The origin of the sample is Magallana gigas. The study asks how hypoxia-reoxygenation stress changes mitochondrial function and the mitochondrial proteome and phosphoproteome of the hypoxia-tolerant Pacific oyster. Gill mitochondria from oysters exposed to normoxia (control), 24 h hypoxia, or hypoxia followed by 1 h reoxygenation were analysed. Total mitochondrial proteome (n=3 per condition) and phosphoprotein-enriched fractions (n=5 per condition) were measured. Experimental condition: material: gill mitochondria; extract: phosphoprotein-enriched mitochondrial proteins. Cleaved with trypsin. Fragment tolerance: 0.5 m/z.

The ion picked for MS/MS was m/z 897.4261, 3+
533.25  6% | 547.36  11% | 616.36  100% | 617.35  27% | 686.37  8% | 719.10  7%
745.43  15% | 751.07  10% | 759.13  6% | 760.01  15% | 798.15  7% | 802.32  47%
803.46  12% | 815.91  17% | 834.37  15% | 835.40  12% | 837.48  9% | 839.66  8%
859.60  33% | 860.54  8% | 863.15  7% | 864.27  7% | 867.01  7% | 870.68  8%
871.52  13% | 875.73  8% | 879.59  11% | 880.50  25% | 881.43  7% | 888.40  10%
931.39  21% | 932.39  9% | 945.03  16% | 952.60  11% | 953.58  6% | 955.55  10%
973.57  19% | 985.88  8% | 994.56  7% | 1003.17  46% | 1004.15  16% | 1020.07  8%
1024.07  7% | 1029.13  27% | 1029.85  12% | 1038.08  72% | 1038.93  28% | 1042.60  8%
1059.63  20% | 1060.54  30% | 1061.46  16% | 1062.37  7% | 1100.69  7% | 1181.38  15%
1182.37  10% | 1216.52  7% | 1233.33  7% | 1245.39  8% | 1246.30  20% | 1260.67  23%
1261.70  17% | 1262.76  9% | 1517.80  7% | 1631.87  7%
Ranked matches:
  SIENEITSVDKDGEIEEGEPGSLSR (prob. 0.99)
PTMs: none
Chemical formula: C110H180N30O48
Calculated mass: 2689.2566 Da
Intensity explained: 61%
Bonds covered: 12 of 24
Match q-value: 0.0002
Residues the ladder does not order: S1-E3, N4-E5, S8-V9, D10-K11, D12-E14, P20-R25
Explained peaks:
* 616.36 = y6
* 1038.08 = b19++
* 802.32 = y8 or y15++
* 1003.17 = y19++
* 859.60 = y16++
* 1060.54 = y10
* 1029.13 = b19-H2O++
* 617.35 = y6 M+1
* 880.50 = b16++
* 931.39 = y9
* 1059.63 = y20++
* 973.57 = b9 or b18++
* 815.91 = b15++
* 945.03 = b17++
* 1061.46 = y10 M+1
* 745.43 = y7
* 1181.38 = y22++
* 871.52 = b16-H2O++
* 952.60 = y18++
* 955.55 = b9-H2O
* 932.39 = y9 M+1
* 686.37 = b6
* 1042.60 = y10-H2O
* 1517.80 = b14
* 1216.52 = b11